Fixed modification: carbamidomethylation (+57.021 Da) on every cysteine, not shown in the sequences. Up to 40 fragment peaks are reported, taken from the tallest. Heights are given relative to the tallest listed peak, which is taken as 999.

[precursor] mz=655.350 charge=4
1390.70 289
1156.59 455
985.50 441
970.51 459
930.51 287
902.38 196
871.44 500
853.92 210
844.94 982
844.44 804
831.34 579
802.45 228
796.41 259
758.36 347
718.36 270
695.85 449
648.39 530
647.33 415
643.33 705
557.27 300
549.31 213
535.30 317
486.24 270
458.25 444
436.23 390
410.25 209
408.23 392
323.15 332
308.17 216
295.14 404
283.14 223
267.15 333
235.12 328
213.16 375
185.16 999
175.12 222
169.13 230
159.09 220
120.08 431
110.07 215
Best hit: VLQGHIPGQPVTPHWVLDGQPWR via the M+1 peak
Confidence in the match: fairly high, 90%
Runners-up: none
PTMs: none
Molecular formula: C122H181N35O30
Explained intensity: 74%
Backbone bonds with an ion: 14 of 22
Taxon: Homo sapiens
Neutral mass: 2617.371 Da (M+1 peak)
Explained peaks: y1 (175.12) | y3 (458.25) | y5 (643.33) | y6 (758.36) | y7 (871.44) | y8 (970.51) | y9 (1156.59) | y10(2+) (647.33) | y11 (1390.70) | y11(2+) (695.85) | y14(2+) (844.44) | y17(2+) (985.50) | b2 (213.16) | b5 (535.30) | b6 (648.39) | b8 (802.45) | b9 (930.51) | a2 (185.16) | internal-PH (235.12) | internal-PGQ (283.14) | internal-GHI (308.17) | internal-QGH (323.15) | internal-LQGH (436.23) | internal-PVTPHW (718.36) | H immonium (110.07) | W immonium (159.09) | y14(2+) M+1 (844.94)

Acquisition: Sample species: Homo sapiens. Frag. method: HCD.